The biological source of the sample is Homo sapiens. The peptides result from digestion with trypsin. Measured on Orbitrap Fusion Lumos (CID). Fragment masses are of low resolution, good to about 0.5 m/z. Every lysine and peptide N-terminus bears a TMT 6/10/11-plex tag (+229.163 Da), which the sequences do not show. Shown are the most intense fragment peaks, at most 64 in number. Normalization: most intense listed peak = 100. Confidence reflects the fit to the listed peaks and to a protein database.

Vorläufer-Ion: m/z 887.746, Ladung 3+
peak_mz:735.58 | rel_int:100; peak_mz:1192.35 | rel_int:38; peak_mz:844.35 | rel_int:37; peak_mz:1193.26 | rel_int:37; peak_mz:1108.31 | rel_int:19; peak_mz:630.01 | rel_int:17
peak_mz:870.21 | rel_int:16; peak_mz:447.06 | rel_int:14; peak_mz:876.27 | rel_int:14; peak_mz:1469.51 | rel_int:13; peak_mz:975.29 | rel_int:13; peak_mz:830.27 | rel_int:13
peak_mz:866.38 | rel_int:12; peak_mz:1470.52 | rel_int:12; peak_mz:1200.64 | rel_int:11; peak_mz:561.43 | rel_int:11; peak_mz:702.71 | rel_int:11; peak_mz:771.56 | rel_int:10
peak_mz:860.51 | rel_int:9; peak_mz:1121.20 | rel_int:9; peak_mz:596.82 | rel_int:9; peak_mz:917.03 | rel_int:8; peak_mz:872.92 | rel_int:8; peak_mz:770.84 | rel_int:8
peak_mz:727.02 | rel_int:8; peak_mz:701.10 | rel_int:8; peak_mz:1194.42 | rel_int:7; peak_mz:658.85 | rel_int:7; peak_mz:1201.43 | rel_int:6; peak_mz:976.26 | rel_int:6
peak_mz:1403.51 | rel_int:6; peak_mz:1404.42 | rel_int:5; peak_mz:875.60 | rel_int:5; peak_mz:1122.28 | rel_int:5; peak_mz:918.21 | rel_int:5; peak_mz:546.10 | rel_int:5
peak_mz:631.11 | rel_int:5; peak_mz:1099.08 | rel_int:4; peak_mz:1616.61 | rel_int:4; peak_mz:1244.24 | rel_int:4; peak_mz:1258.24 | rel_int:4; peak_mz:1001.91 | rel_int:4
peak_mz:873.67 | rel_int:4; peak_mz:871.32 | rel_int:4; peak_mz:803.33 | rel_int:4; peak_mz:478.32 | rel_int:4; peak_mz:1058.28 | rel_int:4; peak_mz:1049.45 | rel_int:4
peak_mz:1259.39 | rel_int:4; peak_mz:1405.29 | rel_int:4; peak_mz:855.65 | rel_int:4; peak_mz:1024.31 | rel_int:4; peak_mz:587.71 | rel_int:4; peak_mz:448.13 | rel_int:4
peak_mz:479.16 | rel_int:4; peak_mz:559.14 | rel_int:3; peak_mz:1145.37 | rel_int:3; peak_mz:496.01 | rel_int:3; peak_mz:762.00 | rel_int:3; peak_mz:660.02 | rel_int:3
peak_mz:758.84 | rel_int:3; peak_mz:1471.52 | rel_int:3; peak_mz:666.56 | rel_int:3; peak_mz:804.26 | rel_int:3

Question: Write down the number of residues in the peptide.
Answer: The peptide has 26 residues.

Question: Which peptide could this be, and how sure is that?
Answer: EAAEAESGM[Oxidation]APGGPGEGDGSLVNASR
ID confidence: 0.99

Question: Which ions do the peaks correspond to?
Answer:
447.06  y4
448.13  y4 13C
546.10  y5
596.82  b10++
630.01  b4 or y13++
701.10  b5
702.71  b13++
735.58  y16++
803.33  y8
830.27  b6
844.35  y18++
872.92  y19++
975.29  y10
976.26  y10 13C
1001.91  b20++
1049.45  b21-H2O++
1058.28  b21++
1108.31  b22++
1121.20  b9
1122.28  b9 13C
1192.35  b10
1200.64  b24++
1403.51  b13
1404.42  b13 13C
1469.51  y16
1470.52  y16 13C

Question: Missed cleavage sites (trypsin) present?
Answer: The peptide contains none.

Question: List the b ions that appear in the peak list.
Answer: b5, b6, b9, b10, b13, b20, b21, b22 and b24.

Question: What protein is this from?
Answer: Isoform 2 of ATP-dependent RNA helicase DHX30 (DHX30, Q7L2E3-2), residues 47 to 72.

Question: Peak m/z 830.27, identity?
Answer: m/z 830.27 represents b6, namely the first 6 residues (EAAEAE), charge 1+.